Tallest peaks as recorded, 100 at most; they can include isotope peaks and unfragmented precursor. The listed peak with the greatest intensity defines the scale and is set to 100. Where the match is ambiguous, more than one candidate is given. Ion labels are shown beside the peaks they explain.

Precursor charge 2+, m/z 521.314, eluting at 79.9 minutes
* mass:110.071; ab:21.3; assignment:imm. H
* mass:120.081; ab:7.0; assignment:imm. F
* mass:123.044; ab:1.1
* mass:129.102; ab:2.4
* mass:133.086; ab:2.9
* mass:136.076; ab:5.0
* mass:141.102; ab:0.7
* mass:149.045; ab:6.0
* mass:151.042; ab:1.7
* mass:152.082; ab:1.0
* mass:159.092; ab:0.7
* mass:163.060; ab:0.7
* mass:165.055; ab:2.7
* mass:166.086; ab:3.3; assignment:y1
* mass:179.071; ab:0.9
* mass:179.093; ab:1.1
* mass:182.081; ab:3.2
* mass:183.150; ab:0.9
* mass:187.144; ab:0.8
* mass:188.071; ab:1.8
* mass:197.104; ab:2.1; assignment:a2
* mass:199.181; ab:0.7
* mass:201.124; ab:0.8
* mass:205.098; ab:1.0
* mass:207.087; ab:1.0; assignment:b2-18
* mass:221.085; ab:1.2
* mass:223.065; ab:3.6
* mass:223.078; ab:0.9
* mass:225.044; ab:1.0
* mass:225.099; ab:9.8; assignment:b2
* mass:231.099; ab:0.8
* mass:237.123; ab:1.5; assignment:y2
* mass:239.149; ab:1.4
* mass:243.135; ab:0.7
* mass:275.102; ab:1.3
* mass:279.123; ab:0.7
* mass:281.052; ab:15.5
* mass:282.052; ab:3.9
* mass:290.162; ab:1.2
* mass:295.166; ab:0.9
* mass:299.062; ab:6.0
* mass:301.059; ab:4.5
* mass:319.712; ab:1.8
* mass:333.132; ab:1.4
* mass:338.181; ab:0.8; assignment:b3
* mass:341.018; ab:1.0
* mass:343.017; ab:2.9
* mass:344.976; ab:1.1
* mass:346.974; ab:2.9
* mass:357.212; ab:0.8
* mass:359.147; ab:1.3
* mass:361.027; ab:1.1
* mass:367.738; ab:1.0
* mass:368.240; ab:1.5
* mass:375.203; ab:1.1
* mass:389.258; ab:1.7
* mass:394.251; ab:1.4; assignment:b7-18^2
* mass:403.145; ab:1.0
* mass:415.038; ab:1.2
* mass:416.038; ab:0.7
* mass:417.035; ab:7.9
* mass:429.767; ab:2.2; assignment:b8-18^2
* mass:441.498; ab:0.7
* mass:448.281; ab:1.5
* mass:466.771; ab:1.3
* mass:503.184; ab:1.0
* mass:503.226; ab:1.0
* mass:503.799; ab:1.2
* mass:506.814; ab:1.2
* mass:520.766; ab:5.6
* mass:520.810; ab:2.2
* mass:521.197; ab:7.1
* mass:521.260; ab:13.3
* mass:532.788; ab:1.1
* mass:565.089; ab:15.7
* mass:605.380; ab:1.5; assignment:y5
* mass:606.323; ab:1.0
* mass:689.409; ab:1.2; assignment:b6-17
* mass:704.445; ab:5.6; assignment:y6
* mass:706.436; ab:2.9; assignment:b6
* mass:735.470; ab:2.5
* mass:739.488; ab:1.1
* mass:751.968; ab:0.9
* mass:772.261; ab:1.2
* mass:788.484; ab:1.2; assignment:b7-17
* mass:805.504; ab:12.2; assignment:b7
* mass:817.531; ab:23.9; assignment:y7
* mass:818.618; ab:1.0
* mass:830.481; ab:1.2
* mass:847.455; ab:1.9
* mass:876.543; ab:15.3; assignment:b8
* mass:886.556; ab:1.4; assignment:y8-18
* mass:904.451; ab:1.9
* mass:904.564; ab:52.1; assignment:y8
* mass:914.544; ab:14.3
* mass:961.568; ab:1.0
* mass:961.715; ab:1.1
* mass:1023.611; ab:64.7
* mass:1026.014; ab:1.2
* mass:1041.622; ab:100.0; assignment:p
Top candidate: HSIVRLVAF - very high
Calculated monoisotopic mass: 1040.6131 Da; Bonds covered: 7 of 8; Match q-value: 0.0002; Species: Homo sapiens; Order not shown by the fragments: R5-L6

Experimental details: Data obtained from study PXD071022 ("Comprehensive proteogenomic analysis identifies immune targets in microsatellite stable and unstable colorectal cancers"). The sample comes from Homo sapiens. Recorded for this sample: material: primary tumor tissue (colon); clinical group: colorectal signet ring cell carcinoma; extract: HLA class I peptides (W6/32 immunoprecipitation). No digest: the peptides were measured without adding a protease. Instrument of acquisition: Orbitrap Ascend.